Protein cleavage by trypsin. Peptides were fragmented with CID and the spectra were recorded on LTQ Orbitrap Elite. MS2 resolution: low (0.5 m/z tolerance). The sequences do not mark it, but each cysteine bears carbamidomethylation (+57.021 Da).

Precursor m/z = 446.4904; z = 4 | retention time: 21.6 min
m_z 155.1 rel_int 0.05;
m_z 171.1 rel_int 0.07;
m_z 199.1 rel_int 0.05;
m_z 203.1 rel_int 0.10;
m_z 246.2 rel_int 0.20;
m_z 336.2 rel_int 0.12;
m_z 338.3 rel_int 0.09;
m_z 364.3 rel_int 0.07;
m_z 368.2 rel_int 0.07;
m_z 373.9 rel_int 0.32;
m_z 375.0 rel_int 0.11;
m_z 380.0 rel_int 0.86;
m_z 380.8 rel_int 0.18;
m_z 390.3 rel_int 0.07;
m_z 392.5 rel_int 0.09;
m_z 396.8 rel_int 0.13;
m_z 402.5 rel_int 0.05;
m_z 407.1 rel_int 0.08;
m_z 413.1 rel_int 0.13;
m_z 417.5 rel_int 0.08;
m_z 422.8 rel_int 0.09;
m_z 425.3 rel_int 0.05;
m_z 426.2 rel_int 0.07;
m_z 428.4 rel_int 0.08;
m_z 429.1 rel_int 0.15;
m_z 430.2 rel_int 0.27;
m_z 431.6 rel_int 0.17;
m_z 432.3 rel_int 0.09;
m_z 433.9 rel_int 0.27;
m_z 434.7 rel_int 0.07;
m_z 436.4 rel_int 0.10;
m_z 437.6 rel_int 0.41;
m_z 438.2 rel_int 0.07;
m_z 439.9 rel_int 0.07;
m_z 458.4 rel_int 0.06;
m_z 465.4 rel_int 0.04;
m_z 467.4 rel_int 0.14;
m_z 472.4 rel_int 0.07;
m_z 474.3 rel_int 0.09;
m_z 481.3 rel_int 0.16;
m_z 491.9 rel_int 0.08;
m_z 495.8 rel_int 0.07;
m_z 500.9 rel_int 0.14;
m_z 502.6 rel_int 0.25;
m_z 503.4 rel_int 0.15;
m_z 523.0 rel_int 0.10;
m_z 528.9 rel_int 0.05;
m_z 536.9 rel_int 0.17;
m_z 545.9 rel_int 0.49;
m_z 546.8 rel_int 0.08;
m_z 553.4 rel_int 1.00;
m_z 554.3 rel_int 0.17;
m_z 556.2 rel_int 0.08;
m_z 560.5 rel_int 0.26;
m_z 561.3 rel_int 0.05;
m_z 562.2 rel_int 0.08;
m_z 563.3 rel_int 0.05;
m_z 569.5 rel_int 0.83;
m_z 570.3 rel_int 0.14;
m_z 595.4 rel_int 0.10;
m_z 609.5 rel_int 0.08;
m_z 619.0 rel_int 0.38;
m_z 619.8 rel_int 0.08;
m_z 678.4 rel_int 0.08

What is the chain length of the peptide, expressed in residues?
Length: 16 residues.

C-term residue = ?
Lysine (K)

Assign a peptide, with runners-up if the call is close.
1. VVHASDK[Acetyl]TVEVKPGM[Oxidation]K: 90%

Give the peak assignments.
545.9,b10-H2O(2+)
430.2,y4-H2O
502.6,y9(2+)
481.3,b9-H2O(2+)
336.2,b3
595.4,b11-H2O(2+)
392.5,y10(3+)
338.3,y6(2+)
609.5,b6
171.1,a2
199.1,b2

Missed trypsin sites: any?
None were missed.

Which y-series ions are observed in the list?
y6, y9 and y10.

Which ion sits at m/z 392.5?
The peak at m/z 392.5 is the ion y10(3+), which here means the last 10 residues (KTVEVKPGMK), charge 3+.